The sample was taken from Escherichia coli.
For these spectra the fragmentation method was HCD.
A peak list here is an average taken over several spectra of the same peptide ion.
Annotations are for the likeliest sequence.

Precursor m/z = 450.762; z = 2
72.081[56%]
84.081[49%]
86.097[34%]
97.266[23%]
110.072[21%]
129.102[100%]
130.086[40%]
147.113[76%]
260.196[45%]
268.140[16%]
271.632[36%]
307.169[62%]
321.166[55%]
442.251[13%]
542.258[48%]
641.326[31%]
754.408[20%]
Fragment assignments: y(1) +K (147.11) | y(2) +L (260.20) | b(2) +Q[Gln->pyro-Glu]R (268.14) | b(4) +HH (542.26) | b(4)++ (271.63) | b(5) +V (641.33) | b(5)++ (321.17) | b(6) +L (754.41) | y(1)-H2O (129.10) | y(1)-NH3 (130.09) | prec-NH3++ (442.25) | V immonium (72.08) | K-NH3 immonium (84.08) | L/I immonium (86.10) | H immonium (110.07)
Likeliest peptide: Q[Gln->pyro-Glu]RHHVLK, high
Modified residues: cyclisation to pyroglutamate on Q1; Formula: C40H65N15O9; Monoisotopic mass: 899.5090 Da; Cleavages seen: 4 of 6; From protein: Uracil-DNA glycosylase (ung, P12295); Location: 178-184; Order not fixed by the main ion series: Q1-R2